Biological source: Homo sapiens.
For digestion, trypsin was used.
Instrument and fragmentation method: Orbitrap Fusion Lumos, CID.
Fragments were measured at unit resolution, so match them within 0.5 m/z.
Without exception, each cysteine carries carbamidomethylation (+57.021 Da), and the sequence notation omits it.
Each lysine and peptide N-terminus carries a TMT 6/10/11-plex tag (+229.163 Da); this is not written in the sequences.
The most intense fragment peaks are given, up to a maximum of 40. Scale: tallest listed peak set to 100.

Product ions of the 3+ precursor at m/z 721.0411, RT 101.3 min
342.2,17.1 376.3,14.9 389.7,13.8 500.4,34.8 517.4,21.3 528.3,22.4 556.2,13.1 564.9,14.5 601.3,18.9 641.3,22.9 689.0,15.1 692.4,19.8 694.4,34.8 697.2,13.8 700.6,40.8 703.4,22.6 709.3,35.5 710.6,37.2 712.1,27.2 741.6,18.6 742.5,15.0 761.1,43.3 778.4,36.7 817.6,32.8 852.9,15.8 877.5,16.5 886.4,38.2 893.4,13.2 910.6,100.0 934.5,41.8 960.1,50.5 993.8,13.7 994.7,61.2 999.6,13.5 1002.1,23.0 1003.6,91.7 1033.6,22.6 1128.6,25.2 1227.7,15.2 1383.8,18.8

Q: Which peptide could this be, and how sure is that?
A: ELENGNLEVGVHIADVSH 0.99

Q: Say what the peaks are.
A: {"342.2": "y3", "389.7": "y7²⁺", "500.4": "b7²⁺", "517.4": "y10²⁺", "528.3": "y5", "564.9": "b8²⁺", "601.3": "b3", "641.3": "y6", "692.4": "b11²⁺", "761.1": "b12²⁺", "778.4": "y7", "817.6": "b13²⁺", "852.9": "b14²⁺", "877.5": "y8", "886.4": "b6", "910.6": "b15²⁺", "934.5": "y9", "960.1": "b16²⁺", "994.7": "b17-H2O²⁺", "999.6": "b7", "1003.6": "b17²⁺", "1033.6": "y10", "1128.6": "b8", "1227.7": "b9", "1383.8": "b11"}

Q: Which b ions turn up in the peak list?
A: b3, b6, b7, b8, b9, b11, b12, b13, b14, b15, b16 and b17.